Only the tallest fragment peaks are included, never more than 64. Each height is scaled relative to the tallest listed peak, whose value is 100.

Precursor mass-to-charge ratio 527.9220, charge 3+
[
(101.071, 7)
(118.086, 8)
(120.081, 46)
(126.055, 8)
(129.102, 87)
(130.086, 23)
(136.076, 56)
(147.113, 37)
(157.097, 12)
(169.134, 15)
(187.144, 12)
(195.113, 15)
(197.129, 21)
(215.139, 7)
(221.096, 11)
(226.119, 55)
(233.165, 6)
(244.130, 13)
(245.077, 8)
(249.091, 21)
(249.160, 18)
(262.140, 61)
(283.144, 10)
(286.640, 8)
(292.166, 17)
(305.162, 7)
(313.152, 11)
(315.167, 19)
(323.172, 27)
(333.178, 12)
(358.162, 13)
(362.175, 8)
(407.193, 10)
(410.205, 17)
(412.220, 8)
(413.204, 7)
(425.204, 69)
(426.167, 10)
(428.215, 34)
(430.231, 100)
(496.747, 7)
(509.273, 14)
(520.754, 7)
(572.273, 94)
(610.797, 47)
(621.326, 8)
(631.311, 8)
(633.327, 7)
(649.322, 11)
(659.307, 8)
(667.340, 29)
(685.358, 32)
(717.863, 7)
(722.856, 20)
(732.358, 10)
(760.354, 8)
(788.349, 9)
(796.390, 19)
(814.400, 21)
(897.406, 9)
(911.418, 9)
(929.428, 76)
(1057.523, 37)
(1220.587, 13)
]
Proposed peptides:
#1 M[+15.9949]TLYKDELFYDK | 0.99
Modified residues: oxidation on M1 | Elemental formula: C73H108N14O23S | Precursor error: +0.6 ppm | Intensity explained: 66% | Observed mass: 1580.744 Da | Order taken from the database: none
Identified fragments:
  120.08 imm F
  129.10 y(1)-H2O
  130.09 y(1)-NH3
  136.08 imm Y
  147.11 y(1)
  187.14 TL-CO internal
  197.13 TL-H2O internal
  215.14 TL internal
  221.10 a(2)
  244.13 y(2)-H2O
  245.08 DE internal
  249.09 b(2)
  262.14 y(2)
  286.64 y(4)²⁺
  292.17 YK internal
  358.16 DEL internal
  362.18 b(3)
  407.19 y(3)-H2O
  425.20 y(3)
  426.17 FYD internal
  496.75 b(8)-H2O²⁺
  520.75 y(8)-NH3²⁺
  572.27 y(4)
  610.80 y(9)²⁺
  667.34 y(10)²⁺
  685.36 y(5)
  717.86 y(11)²⁺
  796.39 y(6)-H2O
  814.40 y(6)
  897.41 b(7)
  911.42 y(7)-H2O
  929.43 y(7)
  1057.52 y(8)
  1220.59 y(9)

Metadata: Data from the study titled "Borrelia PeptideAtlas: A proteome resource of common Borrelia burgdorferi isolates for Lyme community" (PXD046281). Taxon: Borreliella burgdorferi. Conditions of this sample: run type: fraction series; strain: B31-5A4; extract: total proteome, high pH reversed-phase fractionation; fraction: fraction 11.